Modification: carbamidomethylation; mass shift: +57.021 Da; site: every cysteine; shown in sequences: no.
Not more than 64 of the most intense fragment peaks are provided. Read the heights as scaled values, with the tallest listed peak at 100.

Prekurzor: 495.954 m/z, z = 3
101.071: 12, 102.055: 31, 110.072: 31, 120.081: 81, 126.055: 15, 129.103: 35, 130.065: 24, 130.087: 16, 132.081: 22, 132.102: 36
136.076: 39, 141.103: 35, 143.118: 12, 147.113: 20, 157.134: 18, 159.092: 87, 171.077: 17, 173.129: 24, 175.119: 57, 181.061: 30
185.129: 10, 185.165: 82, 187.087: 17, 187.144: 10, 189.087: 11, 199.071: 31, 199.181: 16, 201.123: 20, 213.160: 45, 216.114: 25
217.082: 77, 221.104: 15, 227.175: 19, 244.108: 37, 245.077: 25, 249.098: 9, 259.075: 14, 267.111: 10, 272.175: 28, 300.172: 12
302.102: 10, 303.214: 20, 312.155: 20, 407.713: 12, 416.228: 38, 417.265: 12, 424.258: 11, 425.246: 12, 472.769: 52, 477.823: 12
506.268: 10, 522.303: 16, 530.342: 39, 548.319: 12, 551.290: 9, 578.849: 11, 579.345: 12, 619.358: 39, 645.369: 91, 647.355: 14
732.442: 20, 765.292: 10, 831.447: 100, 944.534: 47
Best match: Q(+0.98)SILVLWDINKR
Confidence: 0.99
Modifications: deamidation on Q1 | Elemental formula: C68H112N18O19 | Theoretical neutral mass: 1484.8351 Da | Cleavages seen: 9 of 11 | From protein: 17-beta-hydroxysteroid dehydrogenase 13 (HSD17B13, Q7Z5P4) | Neutral mass: 1484.840 Da
Annotation: {"a1": 102.055, "immonium W": 159.092, "SI-CO internal": 173.129, "y1": 175.119, "LV-CO internal": 185.165, "a2": 189.087, "b2-H2O": 199.071, "IL-CO internal": 199.181, "SI internal": 201.123, "LV internal": 213.160, "b2": 217.082, "IL internal": 227.175, "LW-CO internal": 272.175, "LW internal": 300.172, "y2": 303.214, "b3-H2O": 312.155, "y6-NH3²⁺": 407.713, "y6²⁺": 416.228, "y7²⁺": 472.769, "y8²⁺": 522.303, "y4": 530.342, "y9²⁺": 578.849, "y9²⁺ M+1": 579.345, "y5": 645.369, "y6": 831.447, "y7": 944.534}

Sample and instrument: Sample from Homo sapiens. Digestion of the proteins employed trypsin. Fragmentation type: HCD.